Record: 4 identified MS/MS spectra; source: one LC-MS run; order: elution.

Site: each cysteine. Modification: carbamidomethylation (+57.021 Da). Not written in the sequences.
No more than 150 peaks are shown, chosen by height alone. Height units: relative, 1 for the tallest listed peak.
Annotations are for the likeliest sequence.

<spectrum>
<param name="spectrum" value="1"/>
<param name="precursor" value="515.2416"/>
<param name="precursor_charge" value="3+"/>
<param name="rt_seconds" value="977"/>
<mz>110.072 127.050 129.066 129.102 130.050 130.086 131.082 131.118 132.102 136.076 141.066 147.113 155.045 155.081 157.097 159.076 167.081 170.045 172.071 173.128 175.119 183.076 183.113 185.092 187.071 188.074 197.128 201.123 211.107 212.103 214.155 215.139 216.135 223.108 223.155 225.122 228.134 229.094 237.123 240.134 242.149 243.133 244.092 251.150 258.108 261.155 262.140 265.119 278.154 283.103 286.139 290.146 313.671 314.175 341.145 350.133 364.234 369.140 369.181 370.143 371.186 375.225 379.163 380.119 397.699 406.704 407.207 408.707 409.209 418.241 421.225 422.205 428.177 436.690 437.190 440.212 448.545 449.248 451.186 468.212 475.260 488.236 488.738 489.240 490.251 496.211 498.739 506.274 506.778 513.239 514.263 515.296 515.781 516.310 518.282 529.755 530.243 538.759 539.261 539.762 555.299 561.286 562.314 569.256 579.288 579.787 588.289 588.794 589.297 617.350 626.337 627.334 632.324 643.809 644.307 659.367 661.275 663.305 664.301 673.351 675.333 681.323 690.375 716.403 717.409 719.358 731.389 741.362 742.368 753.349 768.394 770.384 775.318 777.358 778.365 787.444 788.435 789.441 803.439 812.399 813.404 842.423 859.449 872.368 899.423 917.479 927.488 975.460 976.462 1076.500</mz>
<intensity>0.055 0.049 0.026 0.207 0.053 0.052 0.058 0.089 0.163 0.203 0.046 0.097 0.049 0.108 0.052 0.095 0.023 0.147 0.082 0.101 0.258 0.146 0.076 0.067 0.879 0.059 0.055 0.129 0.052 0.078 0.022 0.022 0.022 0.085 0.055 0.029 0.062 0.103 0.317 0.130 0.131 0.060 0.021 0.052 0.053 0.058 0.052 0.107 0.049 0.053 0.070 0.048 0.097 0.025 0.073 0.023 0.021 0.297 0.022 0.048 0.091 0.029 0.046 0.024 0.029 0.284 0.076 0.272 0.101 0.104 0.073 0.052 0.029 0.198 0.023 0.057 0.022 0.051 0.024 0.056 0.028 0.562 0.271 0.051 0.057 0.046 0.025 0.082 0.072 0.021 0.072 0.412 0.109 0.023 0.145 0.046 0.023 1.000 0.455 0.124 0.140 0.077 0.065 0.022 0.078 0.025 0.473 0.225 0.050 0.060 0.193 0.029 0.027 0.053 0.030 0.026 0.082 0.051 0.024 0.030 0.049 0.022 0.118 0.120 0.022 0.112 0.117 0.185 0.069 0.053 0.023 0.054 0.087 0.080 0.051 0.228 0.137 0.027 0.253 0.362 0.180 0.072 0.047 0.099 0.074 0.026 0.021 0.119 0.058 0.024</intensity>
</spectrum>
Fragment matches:
m/z 175.119: y1
m/z 290.146: y2
m/z 418.241: y3
m/z 555.299: y4
m/z 278.154: y4++
m/z 626.337: y5
m/z 313.671: y5++
m/z 741.362: y6
m/z 371.186: y6++
m/z 812.399: y7
m/z 406.704: y7++
m/z 975.460: y8
m/z 488.236: y8++
m/z 538.759: y9++
m/z 588.289: y10++
m/z 681.323: y12++
m/z 183.076: b2
m/z 369.140: b4
m/z 468.212: b5
m/z 569.256: b6
m/z 397.699: y7-H2O++
m/z 529.755: y9-H2O++
m/z 530.243: y9-NH3++
m/z 579.288: y10-H2O++
m/z 643.809: y11-H2O++
m/z 451.186: b5-NH3
m/z 155.081: a2
m/z 212.103: a3
m/z 341.145: a4
m/z 440.212: a5
m/z 129.066: int AG
m/z 159.076: int GE-CO
m/z 173.128: int VT-CO
m/z 183.113: int VT-H2O
m/z 187.071: int GE
m/z 201.123: int VT
m/z 237.123: int TY-CO
m/z 258.108: int AGE
m/z 265.119: int TY
m/z 286.139: int GEV
m/z 350.133: int YAD
m/z 110.072: immonium H
m/z 136.076: immonium Y
m/z 188.074: int GE isotope
m/z 314.175: y5++ isotope
m/z 370.143: b4 isotope
m/z 407.207: y7++ isotope
m/z 488.738: y8++ isotope
m/z 489.240: y8++ 2nd isotope
m/z 539.261: y9++ isotope
m/z 539.762: y9++ 2nd isotope
m/z 579.787: y10-H2O++ isotope
m/z 588.794: y10++ isotope
m/z 589.297: y10++ 2nd isotope
m/z 644.307: y11-H2O++ isotope
m/z 742.368: y6 isotope
m/z 813.404: y7 isotope
m/z 976.462: y8 isotope
Candidate sequences:
#1 [Gln->pyro-Glu]-QAGEVTYADAHKDR: 0.99
Mods: cyclisation to pyroglutamate on the N-terminus
Monoisotopic mass: 1542.7063 Da
Matched intensity: 57%
Cleavages seen: 11 of 13
Observed mass: 1542.703 Da

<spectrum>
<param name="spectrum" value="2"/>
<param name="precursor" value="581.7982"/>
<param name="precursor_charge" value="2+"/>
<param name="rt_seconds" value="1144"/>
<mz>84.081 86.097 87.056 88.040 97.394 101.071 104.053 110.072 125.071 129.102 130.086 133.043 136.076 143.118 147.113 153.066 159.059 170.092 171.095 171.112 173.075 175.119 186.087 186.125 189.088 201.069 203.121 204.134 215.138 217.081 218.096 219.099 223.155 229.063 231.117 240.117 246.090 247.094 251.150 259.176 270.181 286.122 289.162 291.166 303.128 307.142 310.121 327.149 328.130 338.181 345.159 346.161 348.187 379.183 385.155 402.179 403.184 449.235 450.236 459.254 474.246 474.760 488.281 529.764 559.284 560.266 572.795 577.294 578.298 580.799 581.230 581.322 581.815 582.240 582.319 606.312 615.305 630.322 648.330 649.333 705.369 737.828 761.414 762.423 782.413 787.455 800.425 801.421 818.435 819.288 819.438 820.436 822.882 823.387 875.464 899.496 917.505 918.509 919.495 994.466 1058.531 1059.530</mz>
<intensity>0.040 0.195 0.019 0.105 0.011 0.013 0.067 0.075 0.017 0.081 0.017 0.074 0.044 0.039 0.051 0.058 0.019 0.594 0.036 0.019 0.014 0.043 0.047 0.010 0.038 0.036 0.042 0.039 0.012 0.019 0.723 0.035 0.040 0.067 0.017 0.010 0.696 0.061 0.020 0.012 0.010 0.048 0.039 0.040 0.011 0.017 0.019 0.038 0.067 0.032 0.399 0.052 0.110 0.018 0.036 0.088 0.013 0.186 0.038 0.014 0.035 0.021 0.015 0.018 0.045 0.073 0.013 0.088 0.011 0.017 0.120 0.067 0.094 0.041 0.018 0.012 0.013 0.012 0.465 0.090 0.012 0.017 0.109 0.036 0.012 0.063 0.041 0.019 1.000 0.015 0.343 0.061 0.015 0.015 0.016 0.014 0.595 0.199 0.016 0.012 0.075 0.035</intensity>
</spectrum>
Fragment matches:
m/z 147.113: y1
m/z 204.134: y2
m/z 291.166: y3
m/z 348.187: y4
m/z 449.235: y5
m/z 577.294: y6
m/z 648.330: y7
m/z 761.414: y8
m/z 818.435: y9
m/z 917.505: y10
m/z 459.254: y10++
m/z 246.090: b2
m/z 345.159: b3
m/z 402.179: b4
m/z 129.102: y1-H2O
m/z 130.086: y1-NH3
m/z 186.125: y2-H2O
m/z 559.284: y6-H2O
m/z 560.266: y6-NH3
m/z 630.322: y7-H2O
m/z 800.425: y9-H2O
m/z 899.496: y10-H2O
m/z 229.063: b2-NH3
m/z 327.149: b3-H2O
m/z 328.130: b3-NH3
m/z 385.155: b4-NH3
m/z 87.056: a1
m/z 218.096: a2
m/z 572.795: parent-H2O++
m/z 143.118: int GI-CO
m/z 171.112: int GI
m/z 203.121: int MV-CO
m/z 231.117: int MV
m/z 270.181: int VGI
m/z 303.128: int TGSG
m/z 84.081: immonium K-NH3
m/z 86.097: immonium L/I
m/z 101.071: immonium Q
m/z 104.053: immonium M
m/z 219.099: a2 isotope
m/z 247.094: b2 isotope
m/z 346.161: b3 isotope
m/z 403.184: b4 isotope
m/z 450.236: y5 isotope
m/z 578.298: y6 isotope
m/z 649.333: y7 isotope
m/z 762.423: y8 isotope
m/z 801.421: y9-H2O isotope
m/z 819.438: y9 isotope
m/z 820.436: y9 2nd isotope
m/z 918.509: y10 isotope
Candidate sequences:
#1 NMVGIAQTGSGK: 0.99
Mods: none
Monoisotopic mass: 1161.5812 Da
Matched intensity: 74%
Cleavages seen: 10 of 11
Observed mass: 1161.582 Da

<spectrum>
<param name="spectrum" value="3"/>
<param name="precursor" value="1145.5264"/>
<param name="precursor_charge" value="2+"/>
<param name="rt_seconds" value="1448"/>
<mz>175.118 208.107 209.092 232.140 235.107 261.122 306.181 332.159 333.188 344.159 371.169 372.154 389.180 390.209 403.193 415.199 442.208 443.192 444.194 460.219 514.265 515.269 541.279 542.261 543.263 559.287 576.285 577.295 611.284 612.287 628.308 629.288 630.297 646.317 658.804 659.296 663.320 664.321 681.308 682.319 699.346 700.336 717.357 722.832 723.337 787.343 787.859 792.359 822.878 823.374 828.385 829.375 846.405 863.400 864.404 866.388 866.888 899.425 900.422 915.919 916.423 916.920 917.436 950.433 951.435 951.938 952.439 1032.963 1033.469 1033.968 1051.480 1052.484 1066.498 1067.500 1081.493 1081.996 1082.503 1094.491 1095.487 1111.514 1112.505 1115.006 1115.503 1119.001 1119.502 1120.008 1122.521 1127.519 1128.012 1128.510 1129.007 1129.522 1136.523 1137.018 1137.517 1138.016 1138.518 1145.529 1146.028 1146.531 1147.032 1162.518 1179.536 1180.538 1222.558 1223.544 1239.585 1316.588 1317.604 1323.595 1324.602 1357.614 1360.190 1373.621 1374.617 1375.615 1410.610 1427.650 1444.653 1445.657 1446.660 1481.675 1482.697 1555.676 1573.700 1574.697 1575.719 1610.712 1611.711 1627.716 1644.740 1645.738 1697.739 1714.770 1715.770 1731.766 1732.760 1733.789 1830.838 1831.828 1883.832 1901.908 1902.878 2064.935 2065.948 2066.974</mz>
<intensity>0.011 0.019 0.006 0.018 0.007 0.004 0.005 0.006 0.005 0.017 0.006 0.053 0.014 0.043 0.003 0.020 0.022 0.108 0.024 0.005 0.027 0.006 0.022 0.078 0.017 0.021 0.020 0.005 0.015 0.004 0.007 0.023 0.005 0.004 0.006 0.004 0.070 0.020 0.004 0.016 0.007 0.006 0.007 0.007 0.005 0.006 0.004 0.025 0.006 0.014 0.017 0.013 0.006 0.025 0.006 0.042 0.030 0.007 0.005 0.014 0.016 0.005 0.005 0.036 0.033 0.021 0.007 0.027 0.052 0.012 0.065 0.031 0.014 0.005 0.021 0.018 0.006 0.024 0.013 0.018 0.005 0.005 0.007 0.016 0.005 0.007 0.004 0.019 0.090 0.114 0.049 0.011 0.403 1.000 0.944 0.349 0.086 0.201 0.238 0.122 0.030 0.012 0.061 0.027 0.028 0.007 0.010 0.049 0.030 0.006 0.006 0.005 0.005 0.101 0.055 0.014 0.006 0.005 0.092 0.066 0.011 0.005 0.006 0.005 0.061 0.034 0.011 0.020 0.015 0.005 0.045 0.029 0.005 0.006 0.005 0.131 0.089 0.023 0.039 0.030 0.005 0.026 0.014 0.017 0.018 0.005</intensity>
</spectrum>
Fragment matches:
m/z 175.118: y1
m/z 232.140: y2
m/z 333.188: y3
m/z 390.209: y4
m/z 576.285: y5
m/z 663.320: y6
m/z 792.359: y7
m/z 863.400: y8
m/z 950.433: y9
m/z 1051.480: y10
m/z 1179.536: y11
m/z 1316.588: y12
m/z 658.804: y12++
m/z 1373.621: y13
m/z 1444.653: y14
m/z 722.832: y14++
m/z 1573.700: y15
m/z 787.343: y15++
m/z 1644.740: y16
m/z 822.878: y16++
m/z 1731.766: y17
m/z 866.388: y17++
m/z 1830.838: y18
m/z 915.919: y18++
m/z 2064.935: y20
m/z 1032.963: y20++
m/z 1081.493: y21++
m/z 389.180: b3
m/z 460.219: b4
m/z 559.287: b5
m/z 646.317: b6
m/z 717.357: b7
m/z 846.405: b8
m/z 1111.514: b11
m/z 1239.585: b12
m/z 1427.650: b14
m/z 1627.716: b16
m/z 1714.770: b17
m/z 1033.469: y10-H2O
m/z 1162.518: y11-NH3
m/z 1555.676: y15-H2O
m/z 208.107: b2-H2O
m/z 209.092: b2-NH3
m/z 371.169: b3-H2O
m/z 372.154: b3-NH3
m/z 442.208: b4-H2O
m/z 443.192: b4-NH3
m/z 541.279: b5-H2O
m/z 542.261: b5-NH3
m/z 628.308: b6-H2O
m/z 629.288: b6-NH3
m/z 699.346: b7-H2O
m/z 700.336: b7-NH3
m/z 828.385: b8-H2O
m/z 829.375: b8-NH3
m/z 899.425: b9-H2O
m/z 1094.491: b11-NH3
m/z 1222.558: b12-NH3
m/z 611.284: b12-H2O++
m/z 1323.595: b13-NH3
m/z 1481.675: b15-NH3
m/z 1610.712: b16-NH3
m/z 1697.739: b17-NH3
m/z 1883.832: b18-NH3
m/z 1136.523: parent-H2O++
m/z 1137.018: parent-NH3++
m/z 1145.529: parent++
m/z 235.107: int YA
m/z 261.122: int PY
m/z 332.159: int PYA
m/z 444.194: b4-NH3 isotope
m/z 543.263: b5-NH3 isotope
m/z 630.297: b6-NH3 isotope
m/z 664.321: y6 isotope
m/z 723.337: y14++ isotope
m/z 864.404: y8 isotope
m/z 866.888: y17++ isotope
m/z 900.422: b9-H2O isotope
m/z 916.423: y18++ isotope
m/z 916.920: y18++ 2nd isotope
m/z 951.435: y9 isotope
m/z 952.439: y9 2nd isotope
m/z 1052.484: y10 isotope
m/z 1081.996: y21++ isotope
m/z 1082.503: y21++ 2nd isotope
m/z 1095.487: b11-NH3 isotope
m/z 1137.517: parent-NH3++ isotope
m/z 1138.016: parent-NH3++ 2nd isotope
m/z 1138.518: parent-NH3++ 3rd isotope
m/z 1146.028: parent++ isotope
m/z 1146.531: parent++ 2nd isotope
m/z 1147.032: parent++ 3rd isotope
m/z 1180.538: y11 isotope
m/z 1324.602: b13-NH3 isotope
m/z 1374.617: y13 isotope
m/z 1375.615: y13 2nd isotope
m/z 1445.657: y14 isotope
m/z 1446.660: y14 2nd isotope
m/z 1574.697: y15 isotope
m/z 1611.711: b16-NH3 isotope
m/z 1645.738: y16 isotope
m/z 1715.770: b17 isotope
m/z 1732.760: y17 isotope
m/z 1831.828: y18 isotope
m/z 2065.948: y20 isotope
Candidate sequences:
#1 QPYAVSAEAGHQTSAESWGTGR: 0.99
Mods: none
Monoisotopic mass: 2289.0410 Da
Matched intensity: 90%
Cleavages seen: 21 of 21
Observed mass: 2289.038 Da

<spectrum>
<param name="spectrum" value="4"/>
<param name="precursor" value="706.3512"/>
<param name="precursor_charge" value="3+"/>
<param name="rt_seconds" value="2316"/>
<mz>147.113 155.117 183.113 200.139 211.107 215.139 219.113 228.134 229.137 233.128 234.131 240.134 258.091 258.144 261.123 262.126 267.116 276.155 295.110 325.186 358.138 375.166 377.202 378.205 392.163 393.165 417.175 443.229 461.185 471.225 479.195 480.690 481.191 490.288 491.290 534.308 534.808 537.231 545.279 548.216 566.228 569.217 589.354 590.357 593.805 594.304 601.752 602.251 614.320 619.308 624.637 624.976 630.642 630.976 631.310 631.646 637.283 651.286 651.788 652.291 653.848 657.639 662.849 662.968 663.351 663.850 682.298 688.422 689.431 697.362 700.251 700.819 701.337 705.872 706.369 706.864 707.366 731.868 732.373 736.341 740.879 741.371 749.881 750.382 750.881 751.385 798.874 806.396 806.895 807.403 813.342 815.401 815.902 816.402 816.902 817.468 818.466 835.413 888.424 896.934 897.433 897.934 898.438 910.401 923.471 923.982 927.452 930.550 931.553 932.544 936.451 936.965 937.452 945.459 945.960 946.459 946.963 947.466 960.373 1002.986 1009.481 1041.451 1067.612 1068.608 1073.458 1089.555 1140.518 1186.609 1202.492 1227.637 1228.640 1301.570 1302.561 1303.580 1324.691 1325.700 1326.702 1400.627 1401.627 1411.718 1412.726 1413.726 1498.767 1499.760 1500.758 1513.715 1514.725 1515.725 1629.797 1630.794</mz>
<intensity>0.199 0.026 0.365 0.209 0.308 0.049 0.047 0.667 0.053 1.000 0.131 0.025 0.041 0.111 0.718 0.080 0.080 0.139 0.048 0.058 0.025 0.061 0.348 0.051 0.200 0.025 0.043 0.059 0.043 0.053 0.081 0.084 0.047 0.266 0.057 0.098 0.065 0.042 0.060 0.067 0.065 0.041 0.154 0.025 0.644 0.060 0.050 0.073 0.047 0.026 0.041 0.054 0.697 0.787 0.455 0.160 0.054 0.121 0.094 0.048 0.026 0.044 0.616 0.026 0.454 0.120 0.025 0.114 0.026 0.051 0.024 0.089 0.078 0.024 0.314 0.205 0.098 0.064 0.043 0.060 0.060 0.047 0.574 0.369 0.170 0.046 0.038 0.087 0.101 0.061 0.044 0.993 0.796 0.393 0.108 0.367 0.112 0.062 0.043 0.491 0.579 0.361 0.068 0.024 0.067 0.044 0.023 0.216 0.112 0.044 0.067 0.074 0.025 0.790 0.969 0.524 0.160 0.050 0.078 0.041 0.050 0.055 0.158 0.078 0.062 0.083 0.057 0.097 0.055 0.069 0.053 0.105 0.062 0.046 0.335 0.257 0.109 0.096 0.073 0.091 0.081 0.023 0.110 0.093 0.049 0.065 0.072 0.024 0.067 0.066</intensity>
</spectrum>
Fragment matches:
m/z 147.113: y1
m/z 276.155: y2
m/z 377.202: y3
m/z 490.288: y4
m/z 589.354: y5
m/z 688.422: y6
m/z 817.468: y7
m/z 930.550: y8
m/z 1067.612: y9
m/z 534.308: y9++
m/z 1227.637: y10
m/z 614.320: y10++
m/z 1324.691: y11
m/z 662.849: y11++
m/z 1411.718: y12
m/z 1498.767: y13
m/z 749.881: y13++
m/z 1629.797: y14
m/z 815.401: y14++
m/z 896.934: y15++
m/z 945.459: y16++
m/z 630.642: y16+++
m/z 228.134: b2
m/z 325.186: b3
m/z 258.144: y2-H2O
m/z 653.848: y11-H2O++
m/z 697.362: y12-H2O++
m/z 740.879: y13-H2O++
m/z 741.371: y13-NH3++
m/z 806.396: y14-H2O++
m/z 806.895: y14-NH3++
m/z 888.424: y15-NH3++
m/z 936.451: y16-H2O++
m/z 211.107: b2-NH3
m/z 471.225: b4-NH3
m/z 200.139: a2
m/z 215.139: int LT
m/z 233.128: int PY-CO
m/z 258.091: int PC
m/z 261.123: int PY
m/z 267.116: int YM-CO
m/z 295.110: int YM
m/z 375.166: int NPY
m/z 392.163: int PYM
m/z 479.195: int PYMS
m/z 566.228: int PYMSS
m/z 736.341: int PCHIEV
m/z 229.137: b2 isotope
m/z 234.131: int PY-CO isotope
m/z 262.126: int PY isotope
m/z 378.205: y3 isotope
m/z 393.165: int PYM isotope
m/z 491.290: y4 isotope
m/z 534.808: y9++ isotope
m/z 590.357: y5 isotope
m/z 630.976: y16+++ isotope
m/z 631.310: y16+++ 2nd isotope
m/z 631.646: y16+++ 3rd isotope
m/z 663.351: y11++ isotope
m/z 663.850: y11++ 2nd isotope
m/z 689.431: y6 isotope
m/z 750.382: y13++ isotope
m/z 750.881: y13++ 2nd isotope
m/z 751.385: y13++ 3rd isotope
m/z 807.403: y14-NH3++ isotope
m/z 815.902: y14++ isotope
m/z 816.402: y14++ 2nd isotope
m/z 816.902: y14++ 3rd isotope
m/z 818.466: y7 isotope
m/z 897.433: y15++ isotope
m/z 897.934: y15++ 2nd isotope
m/z 898.438: y15++ 3rd isotope
m/z 931.553: y8 isotope
m/z 945.960: y16++ isotope
m/z 946.459: y16++ 2nd isotope
m/z 946.963: y16++ 3rd isotope
m/z 1068.608: y9 isotope
m/z 1228.640: y10 isotope
m/z 1325.700: y11 isotope
m/z 1326.702: y11 2nd isotope
m/z 1412.726: y12 isotope
m/z 1413.726: y12 2nd isotope
m/z 1499.760: y13 isotope
m/z 1500.758: y13 2nd isotope
m/z 1630.794: y14 isotope
Candidate sequences:
#1 INPYMSSPCHIEVVLTEK: 0.99
Mods: only the fixed ones
Monoisotopic mass: 2116.0333 Da
Matched intensity: 80%
Cleavages seen: 16 of 17
Observed mass: 2116.032 Da

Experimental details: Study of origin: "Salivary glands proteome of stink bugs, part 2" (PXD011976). organism=Nezara viridula. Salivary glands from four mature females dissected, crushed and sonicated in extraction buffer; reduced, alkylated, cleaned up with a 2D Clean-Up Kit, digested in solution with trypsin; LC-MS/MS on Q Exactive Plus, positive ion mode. Recorded for this sample: material: salivary glands; sex and stage: mature female; extract: soluble protein extract, trypsin digest. Protease: trypsin. MS used: Q Exactive Plus.